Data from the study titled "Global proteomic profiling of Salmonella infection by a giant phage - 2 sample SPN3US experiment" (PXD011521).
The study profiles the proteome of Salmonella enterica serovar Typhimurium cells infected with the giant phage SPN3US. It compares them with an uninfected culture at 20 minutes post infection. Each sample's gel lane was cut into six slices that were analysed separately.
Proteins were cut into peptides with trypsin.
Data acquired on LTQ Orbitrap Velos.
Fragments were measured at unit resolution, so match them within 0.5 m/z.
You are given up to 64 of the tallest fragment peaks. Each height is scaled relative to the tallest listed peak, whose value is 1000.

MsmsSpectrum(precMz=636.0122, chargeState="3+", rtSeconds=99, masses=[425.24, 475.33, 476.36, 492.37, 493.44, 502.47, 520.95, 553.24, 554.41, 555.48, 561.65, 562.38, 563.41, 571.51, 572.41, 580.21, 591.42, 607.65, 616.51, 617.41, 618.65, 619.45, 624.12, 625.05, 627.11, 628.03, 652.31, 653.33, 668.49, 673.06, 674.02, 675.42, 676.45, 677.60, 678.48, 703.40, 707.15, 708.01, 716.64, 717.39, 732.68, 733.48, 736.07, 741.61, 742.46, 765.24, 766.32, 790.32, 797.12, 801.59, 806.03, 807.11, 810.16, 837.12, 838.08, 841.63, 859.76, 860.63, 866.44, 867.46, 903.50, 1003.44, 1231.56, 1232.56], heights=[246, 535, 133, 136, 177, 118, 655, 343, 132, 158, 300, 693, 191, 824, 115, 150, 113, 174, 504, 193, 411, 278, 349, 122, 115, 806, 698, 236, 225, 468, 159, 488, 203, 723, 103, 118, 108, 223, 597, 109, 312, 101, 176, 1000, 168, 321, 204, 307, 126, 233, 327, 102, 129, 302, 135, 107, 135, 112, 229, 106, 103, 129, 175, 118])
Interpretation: [-17.0265]-QLAEQVLTHLDLSGIASK
Confidence: 99%
Modified residues: cyclisation to pyroglutamate on the N-terminus
Formula: C84H140N22O28
Theoretical neutral mass: 1905.0207 Da
Error: -3.1 ppm
Explained intensity: 72%
Bond coverage: 14 of 17
Neutral mass: 1905.015 Da
Order not shown by the fragments: Q1-L2, G14-I15, S17-K18
What each peak is: y5 = 475.33, y6 = 562.38, y7 = 675.42, y8 = 790.32, y9 = 903.50, y10²⁺ = 520.95, y11²⁺ = 571.51, y12²⁺ = 628.03, y13²⁺ = 677.60, y14²⁺ = 741.61, y15²⁺ = 806.03, y16²⁺ = 841.63, y16³⁺ = 561.65, b4 = 425.24, b5 = 553.24, b6 = 652.31, b8 = 866.44, b9 = 1003.44, b9²⁺ = 502.47, b11 = 1231.56, b11²⁺ = 616.51, b12²⁺ = 673.06, b13²⁺ = 716.64, b15²⁺ = 801.59, b16²⁺ = 837.12, y13-H2O²⁺ = 668.49, y15-H2O²⁺ = 797.12, b9-H2O²⁺ = 493.44, b14-H2O²⁺ = 736.07, y5 iso1 = 476.36, b5 iso1 = 554.41, y6 iso1 = 563.41, b6 iso1 = 653.33, y7 iso1 = 676.45, b8 iso1 = 867.46, b11 iso1 = 1232.56